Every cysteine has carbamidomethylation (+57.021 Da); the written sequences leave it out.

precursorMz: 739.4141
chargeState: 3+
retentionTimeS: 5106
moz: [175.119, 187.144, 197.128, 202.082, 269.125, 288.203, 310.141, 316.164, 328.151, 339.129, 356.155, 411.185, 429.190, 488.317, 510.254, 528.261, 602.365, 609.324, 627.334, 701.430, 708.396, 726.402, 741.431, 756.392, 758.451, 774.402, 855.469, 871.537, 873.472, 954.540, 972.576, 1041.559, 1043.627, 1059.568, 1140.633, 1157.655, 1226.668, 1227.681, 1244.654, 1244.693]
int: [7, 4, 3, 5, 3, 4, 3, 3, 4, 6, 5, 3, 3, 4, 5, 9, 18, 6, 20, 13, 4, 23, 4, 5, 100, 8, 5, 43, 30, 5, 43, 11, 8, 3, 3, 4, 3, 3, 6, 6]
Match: VPTETVVFVSNATLGVNTVLR
Confidence in the match: almost certain
Mods: none
Backbone bonds with an ion: 16 of 20
Species: Sordaria macrospora
Ion assignments:
175.119	y1
288.203	y2
488.317	y4
602.365	y5
701.430	y6
758.451	y7
871.537	y8
972.576	y9
1043.627	y10
1157.655	y11
1244.693	y12
197.128	b2
528.261	b5
627.334	b6
726.402	b7
873.472	b8
1059.568	b10
1244.654	b12
741.431	y7-NH3
1140.633	y11-NH3
1227.681	y12-NH3
510.254	b5-H2O
609.324	b6-H2O
708.396	b7-H2O
855.469	b8-H2O
1041.559	b10-H2O
202.082	SN internal
310.141	PTE-H2O internal
328.151	PTE internal

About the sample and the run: Source organism: Sordaria macrospora. Digestion of the proteins employed trypsin.